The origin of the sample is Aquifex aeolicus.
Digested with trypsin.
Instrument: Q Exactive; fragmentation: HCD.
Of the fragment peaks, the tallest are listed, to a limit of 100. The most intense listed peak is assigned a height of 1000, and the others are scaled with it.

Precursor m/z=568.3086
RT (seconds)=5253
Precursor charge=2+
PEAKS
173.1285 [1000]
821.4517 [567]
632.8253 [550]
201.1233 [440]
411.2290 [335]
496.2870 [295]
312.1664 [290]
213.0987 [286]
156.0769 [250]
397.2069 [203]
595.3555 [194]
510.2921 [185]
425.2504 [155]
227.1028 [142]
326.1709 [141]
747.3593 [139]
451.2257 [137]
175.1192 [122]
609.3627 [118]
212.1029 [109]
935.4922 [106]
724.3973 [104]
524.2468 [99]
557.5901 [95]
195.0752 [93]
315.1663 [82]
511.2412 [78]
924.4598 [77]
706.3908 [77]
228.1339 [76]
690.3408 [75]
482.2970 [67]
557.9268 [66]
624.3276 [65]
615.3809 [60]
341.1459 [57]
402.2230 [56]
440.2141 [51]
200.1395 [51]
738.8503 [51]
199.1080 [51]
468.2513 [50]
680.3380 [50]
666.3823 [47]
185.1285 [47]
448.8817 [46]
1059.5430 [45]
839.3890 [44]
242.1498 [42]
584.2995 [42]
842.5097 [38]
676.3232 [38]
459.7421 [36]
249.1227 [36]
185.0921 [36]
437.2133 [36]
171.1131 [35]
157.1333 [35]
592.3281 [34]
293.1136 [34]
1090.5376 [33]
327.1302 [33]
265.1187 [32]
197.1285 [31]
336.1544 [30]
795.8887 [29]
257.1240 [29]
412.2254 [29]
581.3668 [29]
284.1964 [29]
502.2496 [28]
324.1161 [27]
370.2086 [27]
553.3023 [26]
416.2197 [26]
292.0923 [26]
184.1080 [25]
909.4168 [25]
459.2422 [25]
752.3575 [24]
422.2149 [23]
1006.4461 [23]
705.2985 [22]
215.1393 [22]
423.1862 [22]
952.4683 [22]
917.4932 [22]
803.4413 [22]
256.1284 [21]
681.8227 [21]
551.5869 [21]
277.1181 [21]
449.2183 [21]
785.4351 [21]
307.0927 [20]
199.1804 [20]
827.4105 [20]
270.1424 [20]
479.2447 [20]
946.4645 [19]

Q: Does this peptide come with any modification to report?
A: No.

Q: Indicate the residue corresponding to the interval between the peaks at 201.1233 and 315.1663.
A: The match is asparagine (N): gap 114.0430, residue mass 114.0429.

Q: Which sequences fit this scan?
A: SLNPEVAIVGH - 0.99

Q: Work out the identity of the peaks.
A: 173.13 (a2) | 821.45 (y8) | 201.12 (b2) | 411.23 (y8^2) | 496.29 (y5) | 312.17 (y3) | 213.10 (y2) | 156.08 (y1) | 397.21 (int. PEVA) | 595.36 (y6) | 510.29 (int. PEVAI) | 425.25 (y4) | 227.10 (int. PE) | 326.17 (int. PEV) | 609.36 (int. PEVAIV) | 212.10 (int. NP) | 935.49 (y9) | 724.40 (y7) | 315.17 (b3) | 706.39 (y7-18) | 228.13 (int. LN) | 341.15 (int. NPE) | 402.22 (y8-18^2) | 440.21 (int. NPEV) | 200.14 (int. LN-28) | 199.11 (int. PE-28) | 468.25 (y9^2) | 185.13 (int. AI) | 459.74 (y9-17^2) | 171.11 (int. VA) | 157.13 (int. AI-28) | 284.20 (int. VAI) | 184.11 (int. NP-28) | 459.24 (y9-18^2) | 803.44 (y8-18)

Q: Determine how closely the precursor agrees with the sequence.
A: Taking 568.3089 as the calculated m/z, the error equals -0.6 ppm.